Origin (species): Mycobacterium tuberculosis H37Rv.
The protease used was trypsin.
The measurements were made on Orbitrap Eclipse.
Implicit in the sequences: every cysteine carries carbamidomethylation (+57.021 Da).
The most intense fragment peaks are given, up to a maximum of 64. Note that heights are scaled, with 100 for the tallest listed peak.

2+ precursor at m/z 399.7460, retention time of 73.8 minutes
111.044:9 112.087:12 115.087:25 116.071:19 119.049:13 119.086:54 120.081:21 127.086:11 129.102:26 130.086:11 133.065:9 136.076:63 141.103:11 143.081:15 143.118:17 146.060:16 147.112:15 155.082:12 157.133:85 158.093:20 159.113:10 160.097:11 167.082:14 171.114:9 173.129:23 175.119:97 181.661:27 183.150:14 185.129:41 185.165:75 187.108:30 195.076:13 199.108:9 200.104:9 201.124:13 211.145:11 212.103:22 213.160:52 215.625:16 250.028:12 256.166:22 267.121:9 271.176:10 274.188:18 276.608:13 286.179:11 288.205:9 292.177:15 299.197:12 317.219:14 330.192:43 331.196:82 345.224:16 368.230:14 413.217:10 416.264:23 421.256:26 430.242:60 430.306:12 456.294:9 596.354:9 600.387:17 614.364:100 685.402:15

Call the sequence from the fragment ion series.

Charge 2+ and m/z 399.7460 put the neutral mass of the precursor at 797.477 Da.

y ladder from the C-terminus, baseline water + proton = 19.018:
y1 175.119: +156.101 = R
y? 430.242: +255.123 = residues left unassigned
y? 614.364: +184.122 = a gap that could be A + L/I
y? 685.402: +71.038 = A
Gap from the last y ion to MH+: 113.08 = L/I

Beginning at a proton (1.007), read the b ions from the N-terminus:
b2 185.129: +184.122 = a gap that could be A + L/I
b3 256.166: +71.037 = A

b 256.166 plus y 430.242 differs from the neutral mass plus two protons by 113.08 = L/I

Together the steps give LAAL[gap 255.123]R, with each open stretch written as its mass. L is written for L/I.

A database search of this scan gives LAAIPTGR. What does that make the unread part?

PTG weighs 255.122, for the gap of 255.123.
Calculated mass 797.476 Da; observed 797.477 Da.

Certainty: good
Identified fragments:
ion	m/z
y1	175.119
y4	430.242
y4(2+)	215.625
y6	614.364
y7	685.402
b2	185.129
b3	256.166
y1-17	158.093
y4-17	413.217
y6-18	596.354
a2	157.133
immonium R-17	112.087